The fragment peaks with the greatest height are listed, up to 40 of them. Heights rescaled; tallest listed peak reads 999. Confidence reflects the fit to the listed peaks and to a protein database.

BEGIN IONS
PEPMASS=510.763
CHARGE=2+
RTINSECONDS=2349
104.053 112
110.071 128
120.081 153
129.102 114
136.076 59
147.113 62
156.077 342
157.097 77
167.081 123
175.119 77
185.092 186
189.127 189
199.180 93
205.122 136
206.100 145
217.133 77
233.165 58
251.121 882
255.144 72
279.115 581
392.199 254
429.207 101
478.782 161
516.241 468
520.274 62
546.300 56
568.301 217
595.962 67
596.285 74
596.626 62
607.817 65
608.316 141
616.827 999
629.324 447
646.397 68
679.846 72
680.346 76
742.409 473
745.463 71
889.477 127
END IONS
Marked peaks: 251.12 = a2, 279.12 = b2, 742.41 = y7, 516.24 = y5, 629.32 = y6, 156.08 = y1, 392.20 = b3, 120.08 = immonium F, 206.10 = y4-H2O^2, 110.07 = immonium H, 889.48 = y8, 104.05 = immonium M, 429.21 = y4, 255.14 = y2
Proposed peptide: MFLISSSVH
Probability: 0.99
Bonds covered: 7 of 8
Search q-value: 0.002
Precursor neutral mass: 1019.511 Da
Cleavage: one end was not made by the enzyme

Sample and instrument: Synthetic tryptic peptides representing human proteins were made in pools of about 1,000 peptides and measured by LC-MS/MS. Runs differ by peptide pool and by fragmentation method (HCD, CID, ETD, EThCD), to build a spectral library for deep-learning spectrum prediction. Conditions of this sample: run type: standard; material: synthetic tryptic peptide pool. MS instrument: Orbitrap Fusion ETD | fragmentation: HCD. The peptides are synthetic standards.